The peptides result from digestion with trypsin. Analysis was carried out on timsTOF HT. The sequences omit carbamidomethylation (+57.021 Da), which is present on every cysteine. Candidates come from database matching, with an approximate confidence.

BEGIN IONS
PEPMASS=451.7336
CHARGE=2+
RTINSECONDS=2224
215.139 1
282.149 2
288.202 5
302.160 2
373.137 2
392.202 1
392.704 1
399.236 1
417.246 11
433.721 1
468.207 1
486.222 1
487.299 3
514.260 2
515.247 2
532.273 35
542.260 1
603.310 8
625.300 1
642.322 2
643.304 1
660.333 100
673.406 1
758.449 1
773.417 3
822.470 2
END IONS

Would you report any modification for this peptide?
No, none to report.

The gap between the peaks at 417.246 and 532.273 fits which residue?
Gap 115.027: aspartate (D), residue mass 115.027.

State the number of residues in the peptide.
8 residues.

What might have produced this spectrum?
EIGADEIR (confident, 99%)

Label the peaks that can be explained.
m/z 215.14: a2
m/z 288.20: y2
m/z 302.16: y5^2
m/z 373.14: internal GADE
m/z 399.24: y3-H2O
m/z 417.25: y3
m/z 468.21: b5-H2O
m/z 486.22: b5
m/z 514.26: y4-H2O
m/z 515.25: y4-NH3
m/z 532.27: y4
m/z 603.31: y5
m/z 642.32: y6-H2O
m/z 643.30: y6-NH3
m/z 660.33: y6
m/z 773.42: y7

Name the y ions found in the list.
y2, y3, y4, y5, y6 and y7.

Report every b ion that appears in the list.
b5.

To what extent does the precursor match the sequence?
The error is +2.4 ppm relative to the theoretical m/z of 451.7325.

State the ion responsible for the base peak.
The peak at m/z 660.333 is y6: the last 6 residues (GADEIR), charge 1+.